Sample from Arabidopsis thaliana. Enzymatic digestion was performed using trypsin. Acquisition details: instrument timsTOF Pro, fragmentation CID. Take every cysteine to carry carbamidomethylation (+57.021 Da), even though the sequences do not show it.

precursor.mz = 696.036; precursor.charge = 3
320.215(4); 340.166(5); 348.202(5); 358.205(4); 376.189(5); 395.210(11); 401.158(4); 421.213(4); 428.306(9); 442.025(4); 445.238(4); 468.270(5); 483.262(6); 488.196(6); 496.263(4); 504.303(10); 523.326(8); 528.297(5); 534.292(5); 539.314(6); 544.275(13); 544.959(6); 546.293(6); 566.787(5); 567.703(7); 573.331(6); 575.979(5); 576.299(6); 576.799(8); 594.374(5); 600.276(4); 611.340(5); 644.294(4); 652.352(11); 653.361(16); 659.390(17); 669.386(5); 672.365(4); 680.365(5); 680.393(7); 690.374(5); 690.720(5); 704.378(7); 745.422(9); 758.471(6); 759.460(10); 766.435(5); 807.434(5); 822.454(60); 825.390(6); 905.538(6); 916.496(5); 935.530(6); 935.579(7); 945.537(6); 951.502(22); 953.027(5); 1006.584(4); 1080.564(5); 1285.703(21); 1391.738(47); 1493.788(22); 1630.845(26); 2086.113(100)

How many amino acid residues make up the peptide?
Residues: 20.

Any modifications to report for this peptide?
Nope.

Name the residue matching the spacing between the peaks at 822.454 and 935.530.
Gap 113.076: leucine or isoleucine (L/I), residue mass 113.084.

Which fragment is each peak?
395.210: y3 +YGR; 652.352: y5 +EK; 822.454: y7 +GL; 935.530: y8 +I; 468.270: y8(2+); 1006.584: y9 +A; 1493.788: y14; 1630.845: y15 +H; 951.502: y18(2+) +ASL; 672.365: y19(3+) +L; 680.393: b7; 483.262: b10(2+) +ADV; 1080.564: b11 +D; 576.299: b12(2+) +A; 690.374: precursor-17(3+); 2086.113: precursor; 421.213: int EKY; 576.799: b12(2+) 13C

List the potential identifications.
ALASLHSADVDAIGLEKYGR, 99%